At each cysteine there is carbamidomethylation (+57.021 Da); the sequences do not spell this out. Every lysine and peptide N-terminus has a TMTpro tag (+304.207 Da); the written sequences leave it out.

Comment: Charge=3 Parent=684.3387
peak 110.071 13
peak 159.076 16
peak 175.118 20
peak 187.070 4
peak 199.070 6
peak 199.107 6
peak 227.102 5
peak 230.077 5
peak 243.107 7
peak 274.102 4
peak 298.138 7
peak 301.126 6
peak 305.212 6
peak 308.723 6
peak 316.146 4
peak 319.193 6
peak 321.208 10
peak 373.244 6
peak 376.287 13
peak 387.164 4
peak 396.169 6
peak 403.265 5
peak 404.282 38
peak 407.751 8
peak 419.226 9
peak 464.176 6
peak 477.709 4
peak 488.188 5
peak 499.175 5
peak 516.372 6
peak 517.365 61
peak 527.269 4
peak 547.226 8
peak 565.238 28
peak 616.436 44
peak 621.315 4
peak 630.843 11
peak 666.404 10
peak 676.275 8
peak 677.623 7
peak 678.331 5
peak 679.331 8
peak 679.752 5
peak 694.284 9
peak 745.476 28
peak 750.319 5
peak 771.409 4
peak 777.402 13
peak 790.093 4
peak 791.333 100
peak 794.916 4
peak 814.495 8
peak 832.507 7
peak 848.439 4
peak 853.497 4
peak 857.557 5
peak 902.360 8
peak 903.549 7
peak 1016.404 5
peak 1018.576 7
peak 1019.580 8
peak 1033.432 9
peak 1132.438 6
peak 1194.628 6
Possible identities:
  VIVESADNQPETCER: very high
Modified residues: only the fixed ones | Chemical formula: C78[13C]7H140N22[15N]2O32S | Calculated mass: 2049.9962 Da | Precursor error: -0.9 ppm | Bond coverage: 11 of 14 | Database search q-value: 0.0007 | Taxon: Homo sapiens
Assignments:
y6	791.333
b2	517.365
b3	616.436
b1	404.282
y4	565.238
b4	745.476
y1	175.118
int SA	159.076
a1	376.287
y5	694.284
y8	1033.432
y4-H2O	547.226
b5-H2O	814.495
b7+i	1019.580
y5-H2O	676.275
y7-NH3	902.360
int NQ	243.107
b7	1018.576
b6	903.549
b5	832.507
y6^2	396.169
cleaved tag	305.212
int PE-CO	199.107
int DN	230.077
y8-NH3	1016.404
prec-H2O^3	678.331
int PE	227.102
y6-H2O^2	387.164
int AD	187.070
int SAD	274.102

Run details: Origin (species): Homo sapiens. Sample conditions: run type: fraction series; material: spinal cord tissue; extract: high-pH reversed-phase peptide fraction; fraction: 43. Protease used: trypsin. MS instrument: Orbitrap Astral | fragmentation: HCD.